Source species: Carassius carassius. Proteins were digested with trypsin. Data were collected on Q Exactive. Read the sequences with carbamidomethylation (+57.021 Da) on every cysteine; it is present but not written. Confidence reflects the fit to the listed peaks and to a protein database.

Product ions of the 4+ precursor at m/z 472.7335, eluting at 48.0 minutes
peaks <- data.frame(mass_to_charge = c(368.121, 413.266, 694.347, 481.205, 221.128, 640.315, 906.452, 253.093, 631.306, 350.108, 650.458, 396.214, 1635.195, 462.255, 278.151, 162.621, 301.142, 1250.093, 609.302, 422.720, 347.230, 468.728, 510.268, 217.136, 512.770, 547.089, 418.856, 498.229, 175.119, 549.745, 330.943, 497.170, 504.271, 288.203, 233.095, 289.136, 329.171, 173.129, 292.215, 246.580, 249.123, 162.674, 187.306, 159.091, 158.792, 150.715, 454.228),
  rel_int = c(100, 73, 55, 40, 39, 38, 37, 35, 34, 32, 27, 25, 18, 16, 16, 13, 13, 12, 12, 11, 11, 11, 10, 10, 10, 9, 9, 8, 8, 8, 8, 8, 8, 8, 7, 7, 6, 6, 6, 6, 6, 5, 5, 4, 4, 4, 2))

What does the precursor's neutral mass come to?
Evaluating 4 × (m/z − 1.00728) gives 1886.905 Da.

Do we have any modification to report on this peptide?
Modifications to report: none.

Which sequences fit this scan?
HDDLKEMLDSNKDSLK (0.99)

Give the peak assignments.
368.121 -> b3+, 481.205 -> b4+, 640.315 -> y11++, 906.452 -> y8+, 253.093 -> b2+, 631.306 -> y11-H2O++, 350.108 -> b3-H2O+, 396.214 -> y7++, 462.255 -> y4+, 609.302 -> b5+, 347.230 -> y3+, 510.268 -> y9++

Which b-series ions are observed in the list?
b2, b3, b4 and b5.